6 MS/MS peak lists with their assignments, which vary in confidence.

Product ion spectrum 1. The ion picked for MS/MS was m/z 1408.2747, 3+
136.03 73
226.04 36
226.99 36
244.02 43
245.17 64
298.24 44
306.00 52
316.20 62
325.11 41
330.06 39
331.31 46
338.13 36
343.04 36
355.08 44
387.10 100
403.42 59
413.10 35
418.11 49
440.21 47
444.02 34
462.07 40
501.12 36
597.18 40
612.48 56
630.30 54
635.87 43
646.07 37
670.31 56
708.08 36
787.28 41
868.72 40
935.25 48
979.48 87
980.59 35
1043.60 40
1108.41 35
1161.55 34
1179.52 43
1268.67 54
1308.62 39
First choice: unidentified

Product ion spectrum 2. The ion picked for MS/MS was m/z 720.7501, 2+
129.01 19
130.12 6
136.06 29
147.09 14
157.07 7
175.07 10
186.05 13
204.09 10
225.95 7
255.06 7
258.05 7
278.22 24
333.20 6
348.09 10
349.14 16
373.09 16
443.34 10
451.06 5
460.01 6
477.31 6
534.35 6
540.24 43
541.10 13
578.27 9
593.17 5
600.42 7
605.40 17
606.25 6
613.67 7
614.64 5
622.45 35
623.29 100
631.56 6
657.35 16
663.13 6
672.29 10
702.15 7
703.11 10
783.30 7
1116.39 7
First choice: no reliable match

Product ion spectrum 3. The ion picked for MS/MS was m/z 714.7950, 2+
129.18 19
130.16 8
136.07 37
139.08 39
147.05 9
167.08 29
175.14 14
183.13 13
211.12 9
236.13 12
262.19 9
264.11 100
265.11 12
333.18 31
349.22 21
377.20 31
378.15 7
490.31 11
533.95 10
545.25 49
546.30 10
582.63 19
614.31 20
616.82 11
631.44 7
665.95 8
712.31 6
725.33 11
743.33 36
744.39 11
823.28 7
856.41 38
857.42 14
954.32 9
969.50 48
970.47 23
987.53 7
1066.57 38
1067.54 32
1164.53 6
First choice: S[Phospho]PPLLES[Phospho]PDASR (firm)
Mods: phosphorylation on S1 and phosphorylation on S7
Formula: C54H91N15O26P2
Bonds covered: 9 of 11
Annotated peaks:
* 167.08 = b(2)-H3PO4
* 175.14 = y(1)
* 262.19 = y(2)
* 264.11 = b(3)-H3PO4
* 265.11 = b(2)
* 333.18 = y(3)
* 377.20 = b(4)-H3PO4
* 378.15 = b(4)-H3PO4 isotope
* 490.31 = b(5)-H3PO4
* 533.95 = y(10)-H3PO4++
* 545.25 = y(5)
* 546.30 = y(5) isotope
* 582.63 = y(11)-H3PO4++ or y(10)++
* 614.31 = y(6)-H3PO4
* 631.44 = y(11)++
* 712.31 = y(6)
* 743.33 = y(7)-H3PO4
* 744.39 = y(7)-H3PO4 isotope
* 823.28 = y(7)-H2O
* 856.41 = y(8)-H3PO4
* 857.42 = y(8)-H3PO4 isotope
* 954.32 = y(8)
* 969.50 = y(9)-H3PO4
* 970.47 = y(9)-H3PO4 isotope
* 1066.57 = y(10)-H3PO4
* 1067.54 = y(9)
* 1164.53 = y(10)

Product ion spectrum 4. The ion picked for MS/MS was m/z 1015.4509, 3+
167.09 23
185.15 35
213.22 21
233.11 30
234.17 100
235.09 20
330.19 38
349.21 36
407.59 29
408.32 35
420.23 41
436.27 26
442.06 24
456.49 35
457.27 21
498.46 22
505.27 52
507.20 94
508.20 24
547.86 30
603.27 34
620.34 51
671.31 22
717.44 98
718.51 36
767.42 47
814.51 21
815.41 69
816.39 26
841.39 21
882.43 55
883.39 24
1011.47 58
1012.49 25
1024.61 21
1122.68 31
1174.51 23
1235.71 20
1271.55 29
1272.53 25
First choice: unknown

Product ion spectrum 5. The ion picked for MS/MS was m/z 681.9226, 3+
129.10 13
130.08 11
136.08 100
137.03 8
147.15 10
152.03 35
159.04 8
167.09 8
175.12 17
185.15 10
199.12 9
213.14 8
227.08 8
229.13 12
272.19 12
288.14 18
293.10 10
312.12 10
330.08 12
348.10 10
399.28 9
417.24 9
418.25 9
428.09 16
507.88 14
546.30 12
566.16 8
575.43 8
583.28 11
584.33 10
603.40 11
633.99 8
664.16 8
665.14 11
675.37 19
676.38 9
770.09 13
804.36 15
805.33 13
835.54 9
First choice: no reliable match

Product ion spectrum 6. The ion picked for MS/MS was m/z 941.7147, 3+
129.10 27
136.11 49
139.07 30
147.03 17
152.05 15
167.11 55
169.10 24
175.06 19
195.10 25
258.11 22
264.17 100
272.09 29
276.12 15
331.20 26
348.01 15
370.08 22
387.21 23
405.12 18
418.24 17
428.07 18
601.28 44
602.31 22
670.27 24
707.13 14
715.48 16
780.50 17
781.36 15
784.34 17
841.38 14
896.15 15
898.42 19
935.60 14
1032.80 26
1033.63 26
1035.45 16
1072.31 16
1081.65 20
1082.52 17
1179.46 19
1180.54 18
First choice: MAS[Phospho]PPPSGPPSAAHT[Phospho]PFHQS[Phospho]PVEEK (tentative); else MAS[Phospho]PPPSGPPS[Phospho]AAHTPFHQS[Phospho]PVEEK (speculative); else MAS[Phospho]PPPS[Phospho]GPPSAAHTPFHQS[Phospho]PVEEK (speculative)
Too few site-determining ions to place the modification firmly.
Annotated peaks, taking the likeliest candidate:
* 129.10 = y(1)-H2O
* 147.03 = y(1)
* 175.06 = a(2)
* 258.11 = y(2)-H2O
* 272.09 = b(3)-H3PO4
* 276.12 = y(2)
* 331.20 = b(6)++
* 370.08 = b(3)
* 387.21 = y(3)-H2O
* 405.12 = y(3)
* 601.28 = y(5)
* 602.31 = y(5) isotope
* 670.27 = y(6)-H3PO4
* 896.15 = b(17)++
* 898.42 = y(24)+++
* 1179.46 = y(21)++ or y(10)-H3PO4
* 1180.54 = y(9)

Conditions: This one is from Mus musculus. Instrument | Orbitrap Fusion Lumos. Fragment masses are of low resolution, good to about 0.5 m/z.